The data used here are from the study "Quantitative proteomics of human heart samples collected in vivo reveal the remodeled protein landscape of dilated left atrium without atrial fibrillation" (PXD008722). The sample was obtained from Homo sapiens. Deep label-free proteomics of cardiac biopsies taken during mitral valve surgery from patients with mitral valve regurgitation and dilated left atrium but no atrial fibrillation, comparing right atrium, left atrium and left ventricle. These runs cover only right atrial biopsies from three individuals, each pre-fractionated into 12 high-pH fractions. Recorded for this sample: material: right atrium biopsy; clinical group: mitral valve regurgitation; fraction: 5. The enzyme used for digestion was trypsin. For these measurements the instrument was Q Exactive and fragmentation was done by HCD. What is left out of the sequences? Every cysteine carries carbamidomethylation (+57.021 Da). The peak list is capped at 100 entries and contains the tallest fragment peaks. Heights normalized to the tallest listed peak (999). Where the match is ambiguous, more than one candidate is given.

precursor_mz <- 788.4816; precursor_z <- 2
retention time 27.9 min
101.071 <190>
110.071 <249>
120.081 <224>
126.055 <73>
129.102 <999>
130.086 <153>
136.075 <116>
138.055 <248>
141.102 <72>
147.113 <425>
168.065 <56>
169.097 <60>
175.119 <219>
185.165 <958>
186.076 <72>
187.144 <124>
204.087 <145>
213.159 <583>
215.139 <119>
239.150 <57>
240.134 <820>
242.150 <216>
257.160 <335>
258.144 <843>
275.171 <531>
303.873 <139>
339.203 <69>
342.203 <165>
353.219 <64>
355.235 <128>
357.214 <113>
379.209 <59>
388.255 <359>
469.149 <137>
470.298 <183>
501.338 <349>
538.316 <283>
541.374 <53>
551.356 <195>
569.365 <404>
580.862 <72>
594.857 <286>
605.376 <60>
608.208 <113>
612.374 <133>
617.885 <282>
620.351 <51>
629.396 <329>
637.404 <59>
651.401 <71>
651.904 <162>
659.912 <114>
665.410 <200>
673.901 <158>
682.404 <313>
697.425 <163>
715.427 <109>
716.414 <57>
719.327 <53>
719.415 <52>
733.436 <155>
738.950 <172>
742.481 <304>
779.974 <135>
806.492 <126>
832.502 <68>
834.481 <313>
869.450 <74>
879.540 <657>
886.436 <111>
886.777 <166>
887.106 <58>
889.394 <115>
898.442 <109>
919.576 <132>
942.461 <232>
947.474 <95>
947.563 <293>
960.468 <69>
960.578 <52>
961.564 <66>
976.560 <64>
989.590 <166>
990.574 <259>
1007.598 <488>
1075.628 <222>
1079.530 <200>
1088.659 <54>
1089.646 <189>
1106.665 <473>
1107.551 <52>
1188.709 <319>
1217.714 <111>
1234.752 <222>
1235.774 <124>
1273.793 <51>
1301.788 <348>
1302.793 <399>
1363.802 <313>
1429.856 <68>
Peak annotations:
immonium Q	101.071
immonium H	110.071
y1-H2O	129.102
y1-NH3	130.086
y1	147.113
a2	185.165
b2	213.159
internal IQ	242.150
y2-H2O	257.160
y2-NH3	258.144
y2	275.171
internal EKV-H2O	339.203
b3	342.203
internal IQL	355.235
internal EKV	357.214
internal QHI	379.209
y3	388.255
b4	470.298
y4	501.338
b9^2	538.316
b5-H2O	551.356
b5	569.365
b10^2	594.857
y5-NH3	612.374
y10^2	617.885
y5	629.396
b11^2	651.401
y11^2	682.404
b6	697.425
b12^2	715.427
y12^2	738.950
y6	742.481
precursor-NH3^2	779.974
a7	806.492
b7	834.481
y7	879.540
a8	919.576
b8	947.563
y8-NH3	990.574
y8	1007.598
b9	1075.628
y9-NH3	1089.646
y9	1106.665
b10	1188.709
y10	1234.752
a11	1273.793
b11	1301.788
b11 iso1	1302.793
y11	1363.802
b12	1429.856
Possible identities:
#1 VIEKVQHIQLLQK, probability 0.99
Modifications: none; Molecular formula: C72H126N20O19; Theoretical neutral mass: 1574.9508 Da; Precursor mass error: -1.4 ppm; Organism: Homo sapiens; Precursor neutral mass: 1574.949 Da; Order not shown by the fragments: none